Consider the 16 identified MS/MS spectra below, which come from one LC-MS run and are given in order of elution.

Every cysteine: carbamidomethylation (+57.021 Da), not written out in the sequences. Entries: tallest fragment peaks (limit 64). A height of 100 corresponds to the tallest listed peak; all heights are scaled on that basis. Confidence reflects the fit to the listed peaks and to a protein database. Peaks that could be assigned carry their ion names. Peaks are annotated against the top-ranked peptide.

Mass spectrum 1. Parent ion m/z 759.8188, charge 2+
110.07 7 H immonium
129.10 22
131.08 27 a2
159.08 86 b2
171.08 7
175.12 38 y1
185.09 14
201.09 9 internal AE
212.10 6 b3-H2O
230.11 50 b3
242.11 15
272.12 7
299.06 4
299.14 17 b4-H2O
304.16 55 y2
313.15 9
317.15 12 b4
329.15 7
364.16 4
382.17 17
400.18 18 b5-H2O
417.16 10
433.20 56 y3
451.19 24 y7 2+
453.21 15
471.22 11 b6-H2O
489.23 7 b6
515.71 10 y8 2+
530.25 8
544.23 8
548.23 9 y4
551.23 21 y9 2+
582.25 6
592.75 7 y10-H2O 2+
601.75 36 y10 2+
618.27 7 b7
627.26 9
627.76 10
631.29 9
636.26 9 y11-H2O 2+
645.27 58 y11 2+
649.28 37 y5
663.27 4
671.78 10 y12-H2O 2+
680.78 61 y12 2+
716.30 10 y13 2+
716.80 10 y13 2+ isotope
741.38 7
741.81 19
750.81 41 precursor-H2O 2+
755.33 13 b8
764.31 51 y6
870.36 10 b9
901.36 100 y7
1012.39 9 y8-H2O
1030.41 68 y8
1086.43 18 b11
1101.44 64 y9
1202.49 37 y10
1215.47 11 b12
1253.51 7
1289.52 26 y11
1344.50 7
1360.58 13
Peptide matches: {"SAASTAEHDTDEER": "confident"}
Chemical formula: C58H91N19O29 | Calculated mass: 1517.6230 Da | Precursor error: +0.0 ppm | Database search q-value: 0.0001 | Protein's organism: Giardia intestinalis | Residues whose order the peaks leave open: none

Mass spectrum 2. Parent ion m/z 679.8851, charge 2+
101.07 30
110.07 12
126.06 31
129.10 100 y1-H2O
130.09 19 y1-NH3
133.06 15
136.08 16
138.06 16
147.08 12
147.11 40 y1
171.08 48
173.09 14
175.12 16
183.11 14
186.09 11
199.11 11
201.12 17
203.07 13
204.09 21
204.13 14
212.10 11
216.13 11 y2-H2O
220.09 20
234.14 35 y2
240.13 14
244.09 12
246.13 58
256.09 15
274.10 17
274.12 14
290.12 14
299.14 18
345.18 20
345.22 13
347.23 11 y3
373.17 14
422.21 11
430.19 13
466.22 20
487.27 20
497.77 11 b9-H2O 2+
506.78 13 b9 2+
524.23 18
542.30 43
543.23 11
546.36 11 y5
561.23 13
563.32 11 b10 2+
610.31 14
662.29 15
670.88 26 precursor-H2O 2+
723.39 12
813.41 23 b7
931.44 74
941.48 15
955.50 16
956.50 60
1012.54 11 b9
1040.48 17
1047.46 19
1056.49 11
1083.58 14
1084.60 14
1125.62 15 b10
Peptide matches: {"LIRDEADKALSK": "fairly confident"}
Chemical formula: C58H103N17O20 | Calculated mass: 1357.7565 Da | Precursor error: -0.6 ppm | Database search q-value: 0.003 | Protein's organism: Giardia intestinalis | Residues whose order the peaks leave open: L1-D7, K8-A9

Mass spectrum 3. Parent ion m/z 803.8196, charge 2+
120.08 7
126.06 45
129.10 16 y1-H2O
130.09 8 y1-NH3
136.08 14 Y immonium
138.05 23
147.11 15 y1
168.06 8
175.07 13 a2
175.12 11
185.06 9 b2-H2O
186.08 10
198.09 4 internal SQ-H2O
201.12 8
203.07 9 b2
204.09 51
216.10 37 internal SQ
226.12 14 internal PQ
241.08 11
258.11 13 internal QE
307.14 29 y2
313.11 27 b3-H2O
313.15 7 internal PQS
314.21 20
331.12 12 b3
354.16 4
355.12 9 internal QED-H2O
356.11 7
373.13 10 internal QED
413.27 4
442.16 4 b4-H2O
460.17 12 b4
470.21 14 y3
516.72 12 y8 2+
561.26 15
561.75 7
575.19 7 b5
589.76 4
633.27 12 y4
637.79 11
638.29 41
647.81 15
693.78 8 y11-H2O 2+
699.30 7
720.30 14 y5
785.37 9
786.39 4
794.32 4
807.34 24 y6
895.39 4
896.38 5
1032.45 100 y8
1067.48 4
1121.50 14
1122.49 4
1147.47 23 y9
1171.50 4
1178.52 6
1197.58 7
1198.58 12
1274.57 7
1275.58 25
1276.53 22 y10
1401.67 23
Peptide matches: {"DSQEDPQSSYYCK": "confident"}
Chemical formula: C66H95N17O28S | Calculated mass: 1605.6253 Da | Precursor error: -0.4 ppm | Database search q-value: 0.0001 | Protein's organism: Giardia intestinalis | Residues whose order the peaks leave open: D1-S2, P6-Q7

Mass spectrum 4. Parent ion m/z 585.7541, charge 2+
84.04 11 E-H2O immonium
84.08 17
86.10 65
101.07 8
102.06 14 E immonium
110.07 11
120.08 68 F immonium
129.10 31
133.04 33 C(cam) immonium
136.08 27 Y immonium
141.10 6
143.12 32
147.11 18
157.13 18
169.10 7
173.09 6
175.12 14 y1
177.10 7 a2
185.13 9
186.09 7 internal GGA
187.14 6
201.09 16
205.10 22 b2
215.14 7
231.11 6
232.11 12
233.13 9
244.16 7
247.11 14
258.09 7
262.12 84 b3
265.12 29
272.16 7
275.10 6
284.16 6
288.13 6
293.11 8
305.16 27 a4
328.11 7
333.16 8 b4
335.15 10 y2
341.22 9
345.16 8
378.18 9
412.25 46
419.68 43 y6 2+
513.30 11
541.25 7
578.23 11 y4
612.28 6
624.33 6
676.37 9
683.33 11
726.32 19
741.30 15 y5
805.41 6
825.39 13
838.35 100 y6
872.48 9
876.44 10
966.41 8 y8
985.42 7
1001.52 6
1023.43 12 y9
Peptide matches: {"FGGAPYNECR": "confident"}
Chemical formula: C50H71N15O16S | Calculated mass: 1169.4924 Da | Precursor error: +1.1 ppm | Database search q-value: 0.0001 | Protein's organism: Giardia intestinalis | Residues whose order the peaks leave open: N7-E8

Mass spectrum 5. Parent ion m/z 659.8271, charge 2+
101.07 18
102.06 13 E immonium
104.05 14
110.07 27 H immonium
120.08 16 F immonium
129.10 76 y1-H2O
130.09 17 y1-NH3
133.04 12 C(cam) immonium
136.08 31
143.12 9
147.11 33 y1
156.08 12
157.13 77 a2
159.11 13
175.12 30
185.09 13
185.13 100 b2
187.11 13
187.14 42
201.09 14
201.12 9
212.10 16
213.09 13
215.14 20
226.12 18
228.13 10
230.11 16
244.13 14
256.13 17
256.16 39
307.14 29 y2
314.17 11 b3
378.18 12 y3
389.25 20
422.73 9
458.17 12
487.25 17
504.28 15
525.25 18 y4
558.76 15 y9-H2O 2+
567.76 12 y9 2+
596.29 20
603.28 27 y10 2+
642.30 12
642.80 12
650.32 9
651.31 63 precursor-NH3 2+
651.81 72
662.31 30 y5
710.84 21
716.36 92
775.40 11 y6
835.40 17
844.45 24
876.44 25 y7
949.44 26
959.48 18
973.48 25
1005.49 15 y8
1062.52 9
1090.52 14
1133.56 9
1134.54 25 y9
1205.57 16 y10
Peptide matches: {"IAEETIHFACK": "confident"}
Chemical formula: C58H91N15O18S | Calculated mass: 1317.6387 Da | Precursor error: +0.7 ppm | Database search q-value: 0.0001 | Protein's organism: Giardia intestinalis | Residues whose order the peaks leave open: none
Likely co-fragmented peptide: IAALNGQTEICK, 2+, precursor 659.35. Ions: 650.32: y5, 835.40: y7, 949.44: y8, 1062.52: y9, 1133.56: y10

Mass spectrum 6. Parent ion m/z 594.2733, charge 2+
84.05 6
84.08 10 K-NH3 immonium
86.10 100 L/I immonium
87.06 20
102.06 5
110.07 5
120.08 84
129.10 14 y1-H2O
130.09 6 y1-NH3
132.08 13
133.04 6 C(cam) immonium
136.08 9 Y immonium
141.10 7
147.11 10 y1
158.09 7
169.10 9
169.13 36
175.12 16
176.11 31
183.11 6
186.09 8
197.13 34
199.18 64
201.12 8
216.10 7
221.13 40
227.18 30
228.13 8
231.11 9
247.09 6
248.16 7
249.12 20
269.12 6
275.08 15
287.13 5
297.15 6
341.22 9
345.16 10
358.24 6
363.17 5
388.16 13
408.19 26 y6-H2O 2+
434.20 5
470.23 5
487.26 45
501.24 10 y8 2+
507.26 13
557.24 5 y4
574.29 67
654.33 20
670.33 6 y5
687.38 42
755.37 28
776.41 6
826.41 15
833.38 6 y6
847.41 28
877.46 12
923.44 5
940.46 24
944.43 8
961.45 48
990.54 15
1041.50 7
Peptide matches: {"ADPAYISYCK": "confident"}
Chemical formula: C53H78N12O17S | Calculated mass: 1186.5329 Da | Precursor error: -0.7 ppm | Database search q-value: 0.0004 | Protein's organism: Giardia intestinalis | Residues whose order the peaks leave open: A1-D2, P3-A4, S7-C9
Likely co-fragmented peptide: FTNATFVCTK, 2+, precursor 594.79. Ions: 248.16: y2, 249.12: b2, 363.17: b3, 434.20: b4, 507.26: y4, 654.33: y5, 755.37: y6, 826.41: y7, 940.46: y8, 1041.50: y9

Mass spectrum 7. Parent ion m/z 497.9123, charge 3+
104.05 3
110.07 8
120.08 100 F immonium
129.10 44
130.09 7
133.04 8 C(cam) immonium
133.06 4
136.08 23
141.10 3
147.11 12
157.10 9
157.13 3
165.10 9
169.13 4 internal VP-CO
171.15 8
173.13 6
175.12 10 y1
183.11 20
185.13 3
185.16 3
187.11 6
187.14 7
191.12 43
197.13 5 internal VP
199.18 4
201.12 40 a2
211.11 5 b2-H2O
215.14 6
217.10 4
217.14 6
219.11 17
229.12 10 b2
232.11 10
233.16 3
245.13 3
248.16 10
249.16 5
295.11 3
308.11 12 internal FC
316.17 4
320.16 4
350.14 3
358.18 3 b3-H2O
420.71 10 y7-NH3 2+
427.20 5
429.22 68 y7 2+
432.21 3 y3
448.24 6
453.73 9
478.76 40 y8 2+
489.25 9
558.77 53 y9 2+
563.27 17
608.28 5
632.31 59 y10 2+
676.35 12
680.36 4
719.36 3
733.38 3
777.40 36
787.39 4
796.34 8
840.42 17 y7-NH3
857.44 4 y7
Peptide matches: {"EVFCVPATRPCR": "confident"}
Chemical formula: C63H102N20O18S2 | Calculated mass: 1490.7122 Da | Precursor error: +1.9 ppm | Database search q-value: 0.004 | Residues whose order the peaks leave open: E1-V2, P6-R9, P10-C11

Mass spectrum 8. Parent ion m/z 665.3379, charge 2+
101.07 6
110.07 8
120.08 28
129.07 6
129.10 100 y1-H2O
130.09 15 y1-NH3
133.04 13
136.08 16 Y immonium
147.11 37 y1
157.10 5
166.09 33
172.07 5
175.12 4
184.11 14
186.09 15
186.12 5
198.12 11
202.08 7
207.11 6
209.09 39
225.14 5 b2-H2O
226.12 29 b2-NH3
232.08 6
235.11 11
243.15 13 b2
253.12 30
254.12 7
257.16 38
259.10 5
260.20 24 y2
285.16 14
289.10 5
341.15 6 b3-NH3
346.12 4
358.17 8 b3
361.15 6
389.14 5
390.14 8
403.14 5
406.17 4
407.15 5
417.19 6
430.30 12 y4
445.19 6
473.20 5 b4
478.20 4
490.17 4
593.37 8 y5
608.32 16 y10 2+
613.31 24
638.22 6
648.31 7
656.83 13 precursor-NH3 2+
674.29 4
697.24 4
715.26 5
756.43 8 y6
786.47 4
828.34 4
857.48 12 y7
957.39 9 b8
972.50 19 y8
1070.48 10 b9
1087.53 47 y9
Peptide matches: {"NKDDTYYGIIK": "confident"}
Chemical formula: C60H92N14O20 | Calculated mass: 1328.6612 Da | Precursor error: +0.0 ppm | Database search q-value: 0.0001 | Protein's organism: Giardia intestinalis | Residues whose order the peaks leave open: none

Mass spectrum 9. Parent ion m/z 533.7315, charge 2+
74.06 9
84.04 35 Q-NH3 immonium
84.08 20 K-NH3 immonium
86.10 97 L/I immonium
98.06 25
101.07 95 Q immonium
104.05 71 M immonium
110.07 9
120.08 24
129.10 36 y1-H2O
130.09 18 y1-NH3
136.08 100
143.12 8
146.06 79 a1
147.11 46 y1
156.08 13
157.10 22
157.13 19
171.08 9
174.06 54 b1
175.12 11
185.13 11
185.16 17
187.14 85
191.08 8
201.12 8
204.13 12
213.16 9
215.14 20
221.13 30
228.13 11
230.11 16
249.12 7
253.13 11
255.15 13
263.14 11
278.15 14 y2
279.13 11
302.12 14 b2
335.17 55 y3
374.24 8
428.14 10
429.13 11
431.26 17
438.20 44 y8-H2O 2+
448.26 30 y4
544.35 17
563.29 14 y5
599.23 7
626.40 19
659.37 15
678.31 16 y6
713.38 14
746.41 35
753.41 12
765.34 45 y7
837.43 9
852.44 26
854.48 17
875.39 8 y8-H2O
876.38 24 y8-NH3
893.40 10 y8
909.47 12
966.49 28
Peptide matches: {"[Acetyl]-MQSDDIGMK": "confident"}
Chemical formula: C42H71N11O17S2 | Calculated mass: 1065.4471 Da | Precursor error: +1.3 ppm | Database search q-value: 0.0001 | Protein's organism: Giardia intestinalis | Residues whose order the peaks leave open: none
Likely co-fragmented peptide: VGYSDLGGLGK, 2+, precursor 533.28. Ions: 157.10: b2, 204.13: y2, 374.24: y4, 431.26: y5, 544.35: y6, 659.37: y7, 746.41: y8, 909.47: y9, 966.49: y10

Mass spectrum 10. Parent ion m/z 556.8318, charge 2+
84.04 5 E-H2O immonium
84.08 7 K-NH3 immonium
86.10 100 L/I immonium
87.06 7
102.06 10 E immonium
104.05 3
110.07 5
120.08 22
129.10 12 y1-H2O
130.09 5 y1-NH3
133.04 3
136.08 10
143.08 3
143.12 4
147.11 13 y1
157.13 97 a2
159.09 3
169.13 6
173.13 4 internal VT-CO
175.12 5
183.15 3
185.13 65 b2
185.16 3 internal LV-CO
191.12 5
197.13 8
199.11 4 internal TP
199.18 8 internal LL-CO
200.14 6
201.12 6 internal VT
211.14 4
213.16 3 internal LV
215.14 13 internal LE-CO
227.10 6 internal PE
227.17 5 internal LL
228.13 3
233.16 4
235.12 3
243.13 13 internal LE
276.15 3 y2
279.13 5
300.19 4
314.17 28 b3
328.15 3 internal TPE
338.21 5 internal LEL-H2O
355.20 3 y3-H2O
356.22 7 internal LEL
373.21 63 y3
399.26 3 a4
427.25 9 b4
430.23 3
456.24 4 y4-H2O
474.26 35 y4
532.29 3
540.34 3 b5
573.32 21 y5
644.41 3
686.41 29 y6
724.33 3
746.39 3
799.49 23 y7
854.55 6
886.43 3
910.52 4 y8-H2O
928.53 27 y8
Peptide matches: {"ALELLVTPEK": "confident"}
Chemical formula: C51H89N11O16 | Calculated mass: 1111.6489 Da | Precursor error: +0.2 ppm | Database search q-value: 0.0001 | Protein's organism: Giardia intestinalis | Residues whose order the peaks leave open: A1-L2

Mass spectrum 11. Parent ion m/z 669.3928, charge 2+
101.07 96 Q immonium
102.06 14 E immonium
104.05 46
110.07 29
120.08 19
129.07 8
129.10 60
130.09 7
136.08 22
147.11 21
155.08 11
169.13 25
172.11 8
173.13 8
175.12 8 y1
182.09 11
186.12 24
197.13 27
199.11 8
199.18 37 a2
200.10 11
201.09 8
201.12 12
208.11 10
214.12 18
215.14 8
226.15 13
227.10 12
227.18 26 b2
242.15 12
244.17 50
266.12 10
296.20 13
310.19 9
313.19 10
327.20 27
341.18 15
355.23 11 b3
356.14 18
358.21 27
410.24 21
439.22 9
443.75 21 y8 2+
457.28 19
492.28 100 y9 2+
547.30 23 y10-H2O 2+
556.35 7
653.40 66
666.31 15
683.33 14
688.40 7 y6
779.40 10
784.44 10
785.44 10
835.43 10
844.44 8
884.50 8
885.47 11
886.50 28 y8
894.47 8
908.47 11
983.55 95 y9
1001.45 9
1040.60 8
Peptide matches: {"LLQPPTGELITR": "fairly confident"}
Chemical formula: C60H104N16O18 | Calculated mass: 1336.7715 Da | Precursor error: -0.3 ppm | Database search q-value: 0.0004 | Protein's organism: Giardia intestinalis | Residues whose order the peaks leave open: P5-T6, G7-T11

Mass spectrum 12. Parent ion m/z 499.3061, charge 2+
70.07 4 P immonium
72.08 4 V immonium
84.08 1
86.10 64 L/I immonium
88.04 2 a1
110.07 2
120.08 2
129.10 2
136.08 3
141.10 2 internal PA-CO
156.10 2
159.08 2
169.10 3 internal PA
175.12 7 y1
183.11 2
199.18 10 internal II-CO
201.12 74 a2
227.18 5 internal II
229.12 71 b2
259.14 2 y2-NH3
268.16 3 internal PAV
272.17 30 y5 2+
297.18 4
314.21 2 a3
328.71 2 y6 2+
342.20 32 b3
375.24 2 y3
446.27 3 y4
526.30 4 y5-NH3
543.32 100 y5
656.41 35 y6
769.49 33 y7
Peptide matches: {"DIILPAVTR": "confident"}
Chemical formula: C45H80N12O13 | Calculated mass: 996.5968 Da | Precursor error: +0.9 ppm | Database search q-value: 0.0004 | Protein's organism: Giardia intestinalis | Residues whose order the peaks leave open: D1-I2, V7-T8

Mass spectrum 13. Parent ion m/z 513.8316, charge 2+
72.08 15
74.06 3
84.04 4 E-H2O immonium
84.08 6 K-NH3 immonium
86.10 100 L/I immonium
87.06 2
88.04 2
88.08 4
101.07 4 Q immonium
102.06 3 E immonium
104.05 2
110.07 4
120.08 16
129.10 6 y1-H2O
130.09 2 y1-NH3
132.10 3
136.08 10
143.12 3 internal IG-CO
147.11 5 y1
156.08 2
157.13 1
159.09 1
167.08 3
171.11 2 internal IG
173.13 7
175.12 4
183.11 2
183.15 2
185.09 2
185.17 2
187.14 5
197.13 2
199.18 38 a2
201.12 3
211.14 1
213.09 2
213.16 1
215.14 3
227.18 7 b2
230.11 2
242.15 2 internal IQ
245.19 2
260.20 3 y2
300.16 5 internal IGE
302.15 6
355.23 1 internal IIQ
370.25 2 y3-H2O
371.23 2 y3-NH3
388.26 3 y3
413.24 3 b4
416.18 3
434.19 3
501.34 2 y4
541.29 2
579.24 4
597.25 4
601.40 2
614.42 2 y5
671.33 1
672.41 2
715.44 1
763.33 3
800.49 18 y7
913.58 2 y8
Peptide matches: {"LIGEIIQLK": "confident"}
Chemical formula: C48H87N11O13 | Calculated mass: 1025.6485 Da | Precursor error: +0.2 ppm | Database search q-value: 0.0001 | Protein's organism: Giardia intestinalis | Residues whose order the peaks leave open: G3-E4

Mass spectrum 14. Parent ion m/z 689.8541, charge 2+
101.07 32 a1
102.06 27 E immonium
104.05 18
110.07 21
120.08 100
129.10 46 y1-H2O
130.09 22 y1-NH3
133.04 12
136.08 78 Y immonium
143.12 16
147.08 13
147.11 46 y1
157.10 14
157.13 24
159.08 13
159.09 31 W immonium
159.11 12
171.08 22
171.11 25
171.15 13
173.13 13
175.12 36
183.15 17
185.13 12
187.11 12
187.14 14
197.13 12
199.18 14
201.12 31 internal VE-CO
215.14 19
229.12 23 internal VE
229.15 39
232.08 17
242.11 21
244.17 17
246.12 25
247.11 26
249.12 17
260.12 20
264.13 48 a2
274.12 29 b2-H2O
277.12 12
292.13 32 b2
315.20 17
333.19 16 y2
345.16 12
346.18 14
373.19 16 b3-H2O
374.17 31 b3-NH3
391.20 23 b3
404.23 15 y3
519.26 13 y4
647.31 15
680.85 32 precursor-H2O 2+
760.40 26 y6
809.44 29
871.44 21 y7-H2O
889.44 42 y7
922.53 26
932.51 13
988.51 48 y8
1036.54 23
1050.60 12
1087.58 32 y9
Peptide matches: {"QYVVELQDAWK": "confident"}
Chemical formula: C64H95N15O19 | Calculated mass: 1377.6929 Da | Precursor error: +0.6 ppm | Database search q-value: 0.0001 | Protein's organism: Giardia intestinalis | Residues whose order the peaks leave open: Q1-Y2, L6-Q7

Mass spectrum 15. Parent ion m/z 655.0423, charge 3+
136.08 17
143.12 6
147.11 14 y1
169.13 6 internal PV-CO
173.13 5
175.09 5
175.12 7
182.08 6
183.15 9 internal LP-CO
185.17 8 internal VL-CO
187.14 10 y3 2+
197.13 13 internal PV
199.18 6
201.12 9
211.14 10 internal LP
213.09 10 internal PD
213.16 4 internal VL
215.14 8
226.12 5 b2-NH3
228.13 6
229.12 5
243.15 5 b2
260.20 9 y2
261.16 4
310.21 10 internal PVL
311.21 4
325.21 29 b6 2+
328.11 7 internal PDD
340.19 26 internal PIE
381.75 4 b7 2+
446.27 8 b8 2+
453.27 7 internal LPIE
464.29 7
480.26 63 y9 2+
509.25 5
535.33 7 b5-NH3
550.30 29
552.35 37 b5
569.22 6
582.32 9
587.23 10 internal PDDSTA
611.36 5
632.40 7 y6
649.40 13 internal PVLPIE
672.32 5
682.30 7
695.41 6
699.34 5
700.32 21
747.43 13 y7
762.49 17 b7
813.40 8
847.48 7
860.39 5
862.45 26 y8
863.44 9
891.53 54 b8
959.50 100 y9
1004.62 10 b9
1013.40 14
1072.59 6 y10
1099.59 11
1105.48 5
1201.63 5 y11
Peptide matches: {"NKPVLPIEIPDDSTALIK": "confident"}
Chemical formula: C89H151N21O28 | Calculated mass: 1962.1037 Da | Precursor error: +0.7 ppm | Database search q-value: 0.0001 | Protein's organism: Giardia intestinalis | Residues whose order the peaks leave open: N1-K2, P3-L5, S13-A15

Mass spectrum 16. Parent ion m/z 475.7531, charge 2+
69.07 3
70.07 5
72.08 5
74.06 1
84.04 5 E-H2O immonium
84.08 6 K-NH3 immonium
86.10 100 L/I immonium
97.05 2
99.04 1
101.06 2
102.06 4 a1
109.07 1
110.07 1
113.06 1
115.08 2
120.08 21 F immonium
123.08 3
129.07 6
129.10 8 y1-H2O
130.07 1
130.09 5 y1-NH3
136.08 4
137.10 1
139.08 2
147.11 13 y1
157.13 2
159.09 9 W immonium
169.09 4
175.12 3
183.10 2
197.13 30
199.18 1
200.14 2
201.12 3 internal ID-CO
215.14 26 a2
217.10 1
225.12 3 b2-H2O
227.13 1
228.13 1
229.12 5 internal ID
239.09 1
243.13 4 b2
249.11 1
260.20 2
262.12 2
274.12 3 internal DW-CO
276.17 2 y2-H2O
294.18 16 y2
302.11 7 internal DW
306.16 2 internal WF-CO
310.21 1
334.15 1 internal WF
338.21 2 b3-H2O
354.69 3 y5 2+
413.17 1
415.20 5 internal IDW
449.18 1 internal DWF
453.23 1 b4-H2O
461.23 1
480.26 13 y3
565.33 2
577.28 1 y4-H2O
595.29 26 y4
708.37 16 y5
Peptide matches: {"EIIDWFK": "confident"}
Chemical formula: C47H67N9O12 | Calculated mass: 949.4909 Da | Precursor error: +0.8 ppm | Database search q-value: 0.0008 | Protein's organism: Giardia intestinalis | Residues whose order the peaks leave open: E1-I2

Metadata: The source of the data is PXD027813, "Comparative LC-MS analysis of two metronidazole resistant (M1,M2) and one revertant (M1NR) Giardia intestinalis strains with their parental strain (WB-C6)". The sample under study is from Giardia lamblia ATCC 50803. The sample: material: trophozoite cells; medium: TYI-S-33; strain: WB-C6; genotype: parental, metronidazole sensitive. Digestion protease: trypsin. Mass spectrometer: Q Exactive Plus. Fragmentation method: HCD.